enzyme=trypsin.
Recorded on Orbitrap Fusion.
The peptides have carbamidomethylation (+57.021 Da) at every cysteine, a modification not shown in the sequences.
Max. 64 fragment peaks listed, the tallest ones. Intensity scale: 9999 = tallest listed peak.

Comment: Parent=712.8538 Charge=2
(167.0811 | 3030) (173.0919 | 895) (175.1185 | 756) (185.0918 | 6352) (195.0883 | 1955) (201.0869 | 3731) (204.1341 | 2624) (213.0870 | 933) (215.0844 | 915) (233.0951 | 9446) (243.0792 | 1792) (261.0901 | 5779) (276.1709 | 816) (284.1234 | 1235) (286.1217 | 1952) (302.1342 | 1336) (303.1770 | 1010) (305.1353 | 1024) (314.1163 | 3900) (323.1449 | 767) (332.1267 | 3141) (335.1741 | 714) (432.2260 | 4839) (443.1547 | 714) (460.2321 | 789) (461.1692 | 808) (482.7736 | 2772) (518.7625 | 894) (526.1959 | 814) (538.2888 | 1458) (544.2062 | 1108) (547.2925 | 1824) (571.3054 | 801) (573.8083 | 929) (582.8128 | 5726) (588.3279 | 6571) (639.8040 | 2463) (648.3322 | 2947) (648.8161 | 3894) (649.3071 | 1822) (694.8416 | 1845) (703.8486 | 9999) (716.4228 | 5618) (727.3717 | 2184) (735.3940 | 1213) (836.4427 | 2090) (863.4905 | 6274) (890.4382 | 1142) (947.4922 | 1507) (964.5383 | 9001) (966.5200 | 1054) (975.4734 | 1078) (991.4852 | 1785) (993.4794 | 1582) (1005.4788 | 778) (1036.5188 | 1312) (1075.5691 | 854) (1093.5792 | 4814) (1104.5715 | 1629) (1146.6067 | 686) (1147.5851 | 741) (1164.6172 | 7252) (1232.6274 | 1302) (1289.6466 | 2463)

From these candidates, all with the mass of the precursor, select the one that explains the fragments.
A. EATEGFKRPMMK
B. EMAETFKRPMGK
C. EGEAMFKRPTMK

Best fit: B

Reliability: confident, 99%
Marked peaks: 703.85 (prec-H2O^2+); 233.10 (a(2)); 964.54 (y(8)); 1164.62 (y(10)); 588.33 (y(5)); 863.49 (y(7)); 261.09 (b(2)); 582.81 (y(10)^2+); 716.42 (y(6)); 432.23 (y(4)); 1093.58 (y(9)); 314.12 (b(3)-H2O); 201.09 (internal AE); 332.13 (b(3)); 648.33 (y(11)^2+); 482.77 (y(8)^2+); 204.13 (y(2)); 639.80 (b(11)^2+); 286.12 (internal PMG); 547.29 (y(9)^2+); 243.08 (b(2)-H2O); 993.48 (b(8)); 538.29 (y(9)-H2O^2+); 302.13 (internal AET); 284.12 (internal AET-H2O); 544.21 (b(5)-H2O); 975.47 (b(8)-H2O); 573.81 (y(10)-H2O^2+); 173.09 (internal AE-CO); 1075.57 (y(9)-H2O); 276.17 (internal FK); 461.17 (b(4)); 571.31 (y(5)-NH3); 1147.59 (y(10)-NH3); 335.17 (y(3)); 443.15 (b(4)-H2O); 1146.61 (y(10)-H2O)